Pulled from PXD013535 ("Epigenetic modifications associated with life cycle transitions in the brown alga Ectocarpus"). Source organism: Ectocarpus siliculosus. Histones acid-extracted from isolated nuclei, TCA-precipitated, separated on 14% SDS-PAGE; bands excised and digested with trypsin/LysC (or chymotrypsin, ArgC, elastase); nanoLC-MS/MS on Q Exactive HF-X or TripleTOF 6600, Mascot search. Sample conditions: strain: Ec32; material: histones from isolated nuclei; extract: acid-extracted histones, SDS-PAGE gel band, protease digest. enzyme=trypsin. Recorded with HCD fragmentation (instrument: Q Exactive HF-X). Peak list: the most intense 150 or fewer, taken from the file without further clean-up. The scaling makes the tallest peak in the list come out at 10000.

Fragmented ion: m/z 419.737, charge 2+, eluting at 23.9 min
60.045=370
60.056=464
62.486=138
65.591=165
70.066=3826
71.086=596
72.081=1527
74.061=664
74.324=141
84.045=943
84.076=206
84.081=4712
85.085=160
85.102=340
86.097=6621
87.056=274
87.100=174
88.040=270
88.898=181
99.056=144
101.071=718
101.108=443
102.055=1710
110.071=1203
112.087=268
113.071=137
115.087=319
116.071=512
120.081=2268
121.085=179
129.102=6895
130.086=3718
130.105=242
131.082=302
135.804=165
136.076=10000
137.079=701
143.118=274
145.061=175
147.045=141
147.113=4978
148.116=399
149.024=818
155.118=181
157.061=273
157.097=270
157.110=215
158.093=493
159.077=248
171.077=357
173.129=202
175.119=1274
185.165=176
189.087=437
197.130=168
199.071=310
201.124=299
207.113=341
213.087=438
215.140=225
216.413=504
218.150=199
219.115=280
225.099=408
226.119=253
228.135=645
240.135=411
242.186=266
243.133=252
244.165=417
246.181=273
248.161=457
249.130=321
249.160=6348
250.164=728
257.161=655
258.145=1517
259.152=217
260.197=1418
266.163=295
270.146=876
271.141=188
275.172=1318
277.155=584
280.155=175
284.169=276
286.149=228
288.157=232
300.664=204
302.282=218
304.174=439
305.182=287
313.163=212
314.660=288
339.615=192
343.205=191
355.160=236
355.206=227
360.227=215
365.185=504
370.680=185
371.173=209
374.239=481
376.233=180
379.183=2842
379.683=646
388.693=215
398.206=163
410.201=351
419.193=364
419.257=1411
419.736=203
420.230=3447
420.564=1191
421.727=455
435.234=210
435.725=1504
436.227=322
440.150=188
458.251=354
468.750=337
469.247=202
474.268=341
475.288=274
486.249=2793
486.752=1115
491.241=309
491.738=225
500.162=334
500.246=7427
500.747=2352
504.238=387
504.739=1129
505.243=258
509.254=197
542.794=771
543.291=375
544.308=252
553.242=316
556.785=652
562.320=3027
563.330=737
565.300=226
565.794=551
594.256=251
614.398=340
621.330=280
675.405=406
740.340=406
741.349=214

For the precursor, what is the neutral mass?
837.459 Da; that is (m/z − 1.00728) times 2.

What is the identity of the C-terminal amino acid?
K (lysine).

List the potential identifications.
  YISTVQK [0.99]

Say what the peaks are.
60.045 immonium S | 72.081 immonium V | 74.061 immonium T | 84.045 immonium Q-NH3 | 84.081 immonium K-NH3 | 85.085 immonium K-NH3 isotope | 86.097 immonium L/I | 87.100 immonium L/I isotope | 101.071 immonium Q | 101.108 immonium K | 129.102 y(1)-H2O | 130.086 y(1)-NH3 | 130.105 y(1)-H2O isotope | 136.076 immonium Y | 137.079 immonium Y isotope | 147.113 y(1) | 148.116 y(1) isotope | 249.160 a(2) | 250.164 a(2) isotope | 257.161 y(2)-H2O | 258.145 y(2)-NH3 | 270.146 int(STV-H2O) | 275.172 y(2) | 277.155 b(2) | 288.157 int(STV) | 374.239 y(3) | 419.736 precursor^2 | 475.288 y(4) | 544.308 y(5)-H2O | 562.320 y(5) | 675.405 y(6)

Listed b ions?
b2.

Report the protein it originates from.
ZC3H15/TMA46 family C-terminal domain-containing protein (Esi_0082_0053, D8LTJ1), residues 39 to 45.